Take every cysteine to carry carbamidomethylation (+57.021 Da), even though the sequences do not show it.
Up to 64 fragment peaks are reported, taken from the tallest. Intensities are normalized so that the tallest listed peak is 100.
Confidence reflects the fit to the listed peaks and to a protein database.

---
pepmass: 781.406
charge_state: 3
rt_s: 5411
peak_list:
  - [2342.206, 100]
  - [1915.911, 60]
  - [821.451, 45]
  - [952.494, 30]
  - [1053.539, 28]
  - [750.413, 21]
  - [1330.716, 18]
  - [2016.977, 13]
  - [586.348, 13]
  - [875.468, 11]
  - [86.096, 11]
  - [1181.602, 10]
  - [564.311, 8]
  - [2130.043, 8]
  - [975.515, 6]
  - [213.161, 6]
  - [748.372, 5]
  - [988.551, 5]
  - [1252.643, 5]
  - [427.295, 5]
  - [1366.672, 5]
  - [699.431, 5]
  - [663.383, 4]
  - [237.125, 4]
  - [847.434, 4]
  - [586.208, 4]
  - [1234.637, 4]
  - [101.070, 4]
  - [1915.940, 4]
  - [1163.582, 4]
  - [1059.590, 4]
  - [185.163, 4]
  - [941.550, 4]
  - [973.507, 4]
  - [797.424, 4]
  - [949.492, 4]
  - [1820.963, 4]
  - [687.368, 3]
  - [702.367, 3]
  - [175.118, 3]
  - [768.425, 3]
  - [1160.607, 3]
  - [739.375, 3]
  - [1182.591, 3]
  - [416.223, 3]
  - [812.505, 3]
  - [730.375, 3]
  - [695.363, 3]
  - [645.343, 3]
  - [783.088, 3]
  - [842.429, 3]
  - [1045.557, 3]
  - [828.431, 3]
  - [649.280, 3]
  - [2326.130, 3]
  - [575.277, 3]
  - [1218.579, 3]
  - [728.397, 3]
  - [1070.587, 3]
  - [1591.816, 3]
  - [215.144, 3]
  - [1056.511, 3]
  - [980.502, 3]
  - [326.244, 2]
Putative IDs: {"LVITPNDGSDPYEELIPKWR": "confident, 99%"}
Matched intensity: 48%; Cleavages seen: 10 of 19; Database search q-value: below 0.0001; Protein: DNA-directed RNA polymerase subunit beta' (rpoC, Q3K5Y2); Protein positions: 1175-1194; Protein's organism: Pseudomonas fluorescens; Observed mass: 2341.196 Da; Residues whose order the peaks leave open: L1-V2, P5-D10, P11-Y12, P17-W19
Fragment matches:
ion	m/z
precursor	2342.206
y16	1915.911
y10	1330.716
y17	2016.977
y4	586.348
L/I immonium	86.096
y18	2130.043
b2	213.161
b4	427.295
y5	699.431
internal-PNDGSD	586.208
a2	185.163
y7	941.550
y1	175.118
y6	812.505
y8	1070.587
y18-H2O^2	1056.511
b3	326.244
Likely co-fragmented peptide: TYQQQVVKNAQTMASVFIER, 3+, precursor 781.07. Ions: y4 564.311, y5 663.383, y6 750.413, y7 821.451, b7 847.434, y8 952.494, y9 1053.539, b10 1160.607, y10 1181.602, y11 1252.643, y12 1366.672, y16 1820.963

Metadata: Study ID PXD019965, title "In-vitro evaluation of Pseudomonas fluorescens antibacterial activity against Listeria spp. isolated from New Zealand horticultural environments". Biological source: Pseudomonas fluorescens. Sample details: material: cells; medium: BHI broth; time: 24 h growth; extract: whole-cell lysate, tryptic digest. The sample was digested using trypsin. These spectra were measured on TripleTOF 6600.